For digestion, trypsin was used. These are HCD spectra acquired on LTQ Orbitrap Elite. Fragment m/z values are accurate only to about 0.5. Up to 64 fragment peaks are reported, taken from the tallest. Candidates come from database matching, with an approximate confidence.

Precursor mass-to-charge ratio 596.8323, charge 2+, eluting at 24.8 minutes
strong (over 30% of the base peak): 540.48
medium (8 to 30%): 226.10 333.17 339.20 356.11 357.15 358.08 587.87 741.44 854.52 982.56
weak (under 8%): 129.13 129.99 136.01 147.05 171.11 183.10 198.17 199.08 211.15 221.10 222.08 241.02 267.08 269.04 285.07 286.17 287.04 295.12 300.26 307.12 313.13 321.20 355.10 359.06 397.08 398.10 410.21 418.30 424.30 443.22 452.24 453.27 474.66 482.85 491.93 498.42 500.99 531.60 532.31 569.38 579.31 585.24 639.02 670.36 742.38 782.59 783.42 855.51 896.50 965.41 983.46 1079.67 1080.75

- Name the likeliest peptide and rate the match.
  IPQLATTASYK 99%

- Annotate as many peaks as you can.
  y1-H2O (129.13) | imm Y (136.01) | y1 (147.05) | a2 (183.10) | b2 (211.15) | b3-H2O (321.20) | b3 (339.20) | a4 (424.30) | b4 (452.24) | y10++ (540.48) | y5 (569.38) | p-H2O++ (587.87) | y6 (670.36) | y7 (741.44) | y7 isotope (742.38) | y8 (854.52) | y9 (982.56) | y9 isotope (983.46) | y10 (1079.67) | y10 isotope (1080.75)

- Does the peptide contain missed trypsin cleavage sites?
  Missed cleavages: none.